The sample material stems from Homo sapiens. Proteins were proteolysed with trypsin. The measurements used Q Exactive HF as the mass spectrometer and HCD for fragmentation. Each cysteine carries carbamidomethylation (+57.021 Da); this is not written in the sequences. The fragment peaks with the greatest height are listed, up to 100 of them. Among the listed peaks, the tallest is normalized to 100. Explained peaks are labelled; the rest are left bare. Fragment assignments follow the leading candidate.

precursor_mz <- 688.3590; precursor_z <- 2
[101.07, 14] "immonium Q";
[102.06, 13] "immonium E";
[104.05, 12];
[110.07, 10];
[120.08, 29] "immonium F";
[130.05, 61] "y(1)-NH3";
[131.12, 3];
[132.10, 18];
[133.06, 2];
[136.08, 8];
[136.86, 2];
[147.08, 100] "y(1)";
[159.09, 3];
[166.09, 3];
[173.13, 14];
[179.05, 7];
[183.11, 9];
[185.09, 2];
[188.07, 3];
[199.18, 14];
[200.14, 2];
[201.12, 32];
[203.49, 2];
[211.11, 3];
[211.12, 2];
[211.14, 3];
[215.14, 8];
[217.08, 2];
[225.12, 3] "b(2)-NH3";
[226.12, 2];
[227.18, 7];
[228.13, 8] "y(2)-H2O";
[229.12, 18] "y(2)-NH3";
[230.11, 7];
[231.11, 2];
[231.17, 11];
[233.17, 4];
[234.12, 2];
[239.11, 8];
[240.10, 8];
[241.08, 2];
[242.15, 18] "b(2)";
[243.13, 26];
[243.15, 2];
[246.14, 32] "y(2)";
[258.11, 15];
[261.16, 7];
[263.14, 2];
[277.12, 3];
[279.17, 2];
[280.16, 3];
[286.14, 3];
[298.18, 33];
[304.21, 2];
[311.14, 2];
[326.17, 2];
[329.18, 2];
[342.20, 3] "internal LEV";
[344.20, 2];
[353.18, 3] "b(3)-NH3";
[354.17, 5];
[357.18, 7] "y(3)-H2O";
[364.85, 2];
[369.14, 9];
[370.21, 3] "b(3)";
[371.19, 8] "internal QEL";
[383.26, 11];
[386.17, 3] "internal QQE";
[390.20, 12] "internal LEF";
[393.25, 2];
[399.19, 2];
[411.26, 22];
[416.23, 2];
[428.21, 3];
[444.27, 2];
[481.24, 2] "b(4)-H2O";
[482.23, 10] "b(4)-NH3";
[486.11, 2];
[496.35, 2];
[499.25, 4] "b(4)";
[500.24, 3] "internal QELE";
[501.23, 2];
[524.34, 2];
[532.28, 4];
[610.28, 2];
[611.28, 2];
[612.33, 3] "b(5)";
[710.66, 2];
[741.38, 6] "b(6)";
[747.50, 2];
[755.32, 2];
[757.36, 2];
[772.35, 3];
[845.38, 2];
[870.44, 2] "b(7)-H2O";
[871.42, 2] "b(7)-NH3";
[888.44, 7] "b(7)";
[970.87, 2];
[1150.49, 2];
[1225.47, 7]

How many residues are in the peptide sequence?
Residues: 11.

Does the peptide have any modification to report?
The answer is no.

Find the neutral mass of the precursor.
Evaluating 2 × (m/z − 1.00728) gives 1374.703 Da.

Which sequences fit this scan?
LQQELEFLEVQ
Probability correct: 0.99
Runners-up: n/a

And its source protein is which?
26S proteasome regulatory subunit 6B (PSMC4, P43686), residues 47 to 57.

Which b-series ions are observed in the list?
b2, b3, b4, b5, b6 and b7.

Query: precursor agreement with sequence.
The deviation from the calculated m/z of 688.3588 is +0.3 ppm.